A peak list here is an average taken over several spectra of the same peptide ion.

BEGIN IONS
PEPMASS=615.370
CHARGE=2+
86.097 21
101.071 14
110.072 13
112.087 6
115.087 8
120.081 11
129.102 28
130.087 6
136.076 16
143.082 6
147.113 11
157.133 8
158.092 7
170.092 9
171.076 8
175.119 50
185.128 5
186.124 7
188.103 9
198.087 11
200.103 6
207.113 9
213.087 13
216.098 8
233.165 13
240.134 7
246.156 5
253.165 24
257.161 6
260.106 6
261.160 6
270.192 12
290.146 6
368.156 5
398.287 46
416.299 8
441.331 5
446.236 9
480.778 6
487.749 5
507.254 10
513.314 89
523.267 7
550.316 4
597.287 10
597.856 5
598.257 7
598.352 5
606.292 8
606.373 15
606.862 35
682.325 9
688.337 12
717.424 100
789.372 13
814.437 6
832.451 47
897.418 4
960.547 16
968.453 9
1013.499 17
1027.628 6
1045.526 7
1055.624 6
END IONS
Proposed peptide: LRKN[Deamidated]GLVSSVR
Confidence: very likely, 90%
Calculated monoisotopic mass: 1228.7252 Da | Protein: HTH-type transcriptional regulator IscR (iscR, P0AGK8) | Organism: Escherichia coli | Residues whose order the peaks leave open: L1-R2, G5-V10
Assigned peaks:
y_1: 175.12
y_7: 717.42
y_8: 832.45
y_9: 960.55
y_9^2: 480.78
b_2: 270.19
b_3: 398.29
b_4: 513.31
b_10: 1055.62
y_1-17: 158.09
y_2-17: 257.16
y_8-18: 814.44
y_10-17^2: 550.32
b_2-17: 253.17
a_10: 1027.63
precursor-17^2: 606.86
imm L/I: 86.10
imm R-17: 112.09

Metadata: Sample organism: Escherichia coli. Ion dissociation was performed by HCD.